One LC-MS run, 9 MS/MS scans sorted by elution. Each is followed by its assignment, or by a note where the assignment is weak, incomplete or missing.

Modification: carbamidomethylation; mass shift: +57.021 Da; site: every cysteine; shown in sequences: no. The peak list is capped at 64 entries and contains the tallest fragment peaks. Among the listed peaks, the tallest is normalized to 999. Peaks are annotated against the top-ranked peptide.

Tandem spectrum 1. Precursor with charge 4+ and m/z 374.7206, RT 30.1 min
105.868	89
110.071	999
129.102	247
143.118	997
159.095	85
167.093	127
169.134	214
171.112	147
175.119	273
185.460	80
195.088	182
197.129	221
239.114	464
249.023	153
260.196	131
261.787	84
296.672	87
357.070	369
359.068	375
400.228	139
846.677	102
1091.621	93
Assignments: no ion series assigned
Proposed peptide: not identified

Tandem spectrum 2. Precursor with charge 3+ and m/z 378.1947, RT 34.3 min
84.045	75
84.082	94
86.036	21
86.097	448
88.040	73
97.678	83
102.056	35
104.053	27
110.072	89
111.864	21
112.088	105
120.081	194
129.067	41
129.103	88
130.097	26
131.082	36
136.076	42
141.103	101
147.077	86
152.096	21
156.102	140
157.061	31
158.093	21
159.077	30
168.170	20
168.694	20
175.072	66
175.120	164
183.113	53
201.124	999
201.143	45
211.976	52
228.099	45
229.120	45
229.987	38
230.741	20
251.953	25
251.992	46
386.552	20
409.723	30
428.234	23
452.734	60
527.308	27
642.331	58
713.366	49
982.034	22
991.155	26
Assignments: no ion series assigned
Proposed peptide: no reliable match

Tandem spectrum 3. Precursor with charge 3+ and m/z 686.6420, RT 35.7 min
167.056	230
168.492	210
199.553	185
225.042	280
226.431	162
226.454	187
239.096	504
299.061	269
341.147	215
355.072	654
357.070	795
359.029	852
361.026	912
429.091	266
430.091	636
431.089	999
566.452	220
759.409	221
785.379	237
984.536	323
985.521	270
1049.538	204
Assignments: 759.409 is y6, 985.521 is y8
Proposed peptide: DWLMCHETPEERVEAR
Est. probability: 0.40

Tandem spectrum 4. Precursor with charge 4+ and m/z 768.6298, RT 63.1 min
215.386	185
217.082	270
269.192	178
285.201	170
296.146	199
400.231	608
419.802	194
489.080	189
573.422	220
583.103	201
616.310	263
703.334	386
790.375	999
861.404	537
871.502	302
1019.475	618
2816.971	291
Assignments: 217.082 is int(SE), 400.231 is y3, 616.310 is y5, 703.334 is y6, 790.375 is y7, 861.404 is y8, 1019.475 is y10
Proposed peptide: ANIRRPPTPGYGTQAANSEAGTASSSEPQR
Est. probability: 0.60

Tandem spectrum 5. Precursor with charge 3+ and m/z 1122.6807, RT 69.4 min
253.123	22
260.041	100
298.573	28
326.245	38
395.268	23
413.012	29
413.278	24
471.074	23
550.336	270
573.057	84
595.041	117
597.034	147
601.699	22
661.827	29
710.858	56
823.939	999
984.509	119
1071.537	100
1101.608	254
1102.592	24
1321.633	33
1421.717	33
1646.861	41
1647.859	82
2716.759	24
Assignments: no ion series assigned
Proposed peptide: none found

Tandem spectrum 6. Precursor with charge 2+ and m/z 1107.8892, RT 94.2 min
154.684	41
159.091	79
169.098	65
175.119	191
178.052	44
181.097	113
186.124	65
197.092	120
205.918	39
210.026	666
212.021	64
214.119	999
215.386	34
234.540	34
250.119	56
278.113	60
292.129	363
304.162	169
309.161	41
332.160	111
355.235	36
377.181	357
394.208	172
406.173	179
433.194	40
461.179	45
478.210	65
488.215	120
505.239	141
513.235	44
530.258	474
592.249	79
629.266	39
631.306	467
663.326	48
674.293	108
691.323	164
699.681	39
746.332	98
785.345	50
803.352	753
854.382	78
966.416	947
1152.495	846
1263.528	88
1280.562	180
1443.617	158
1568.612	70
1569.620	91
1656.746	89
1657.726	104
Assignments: no ion series assigned
Proposed peptide: no confident match

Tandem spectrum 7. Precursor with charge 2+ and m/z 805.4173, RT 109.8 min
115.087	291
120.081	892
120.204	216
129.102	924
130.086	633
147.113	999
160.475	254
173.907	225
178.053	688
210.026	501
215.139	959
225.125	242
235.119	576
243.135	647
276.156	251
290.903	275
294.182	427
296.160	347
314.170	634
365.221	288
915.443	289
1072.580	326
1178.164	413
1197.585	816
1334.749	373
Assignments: 120.081 is immonium F, 129.102 is y1-H2O, 130.086 is y1-NH3, 147.113 is y1, 215.139 is a2, 225.125 is b2-H2O, 243.135 is b2, 276.156 is y2, 296.160 is b3-H2O, 314.170 is b3, 1197.585 is y9
Proposed peptide: ELAVFQFRDVEEK
Est. probability: 0.85
Elemental formula: C73H112N18O23
Theoretical neutral mass: 1608.8148 Da
Matched intensity: 59%
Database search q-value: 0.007
Stretches of unproven order: E1-L2, F5-E11

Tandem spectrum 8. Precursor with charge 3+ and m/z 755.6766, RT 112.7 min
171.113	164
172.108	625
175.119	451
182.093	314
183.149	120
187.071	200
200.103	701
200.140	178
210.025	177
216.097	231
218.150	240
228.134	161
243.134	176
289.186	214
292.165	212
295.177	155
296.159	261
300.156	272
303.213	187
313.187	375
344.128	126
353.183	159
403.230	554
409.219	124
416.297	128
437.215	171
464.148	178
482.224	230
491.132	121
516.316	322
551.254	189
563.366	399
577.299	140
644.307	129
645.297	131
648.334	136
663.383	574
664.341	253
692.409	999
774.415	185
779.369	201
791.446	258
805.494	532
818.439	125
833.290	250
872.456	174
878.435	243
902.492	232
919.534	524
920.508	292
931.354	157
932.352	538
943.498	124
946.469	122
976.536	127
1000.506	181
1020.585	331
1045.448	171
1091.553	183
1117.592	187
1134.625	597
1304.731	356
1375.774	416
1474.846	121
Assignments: no ion series assigned
Proposed peptide: not identified
Part of the spectrum fits: QALGEYKVAGINTNIEFLKR/3 at m/z 755.42, with 175.119 is y1, 200.103 is b2, 303.213 is y2, 313.187 is b3, 416.297 is y3, 563.366 is y4, 692.409 is y5, 805.494 is y6, 919.534 is y7, 1020.585 is y8, 1134.625 is y9, 1304.731 is y11, 1375.774 is y12, 1474.846 is y13

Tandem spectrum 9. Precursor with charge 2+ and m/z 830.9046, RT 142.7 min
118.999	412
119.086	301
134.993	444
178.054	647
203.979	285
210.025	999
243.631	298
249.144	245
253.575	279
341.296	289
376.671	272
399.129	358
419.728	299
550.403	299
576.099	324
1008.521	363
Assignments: 1008.521 is y9
Proposed peptide: VYDFQGSYLIGQDR
Est. probability: 0.55

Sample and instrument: Species in the dataset: Leishmania tarentolae and Trypanosoma cruzi cruzi. The proteins underwent trypsin digestion. How were the spectra acquired? On Q Exactive, using HCD.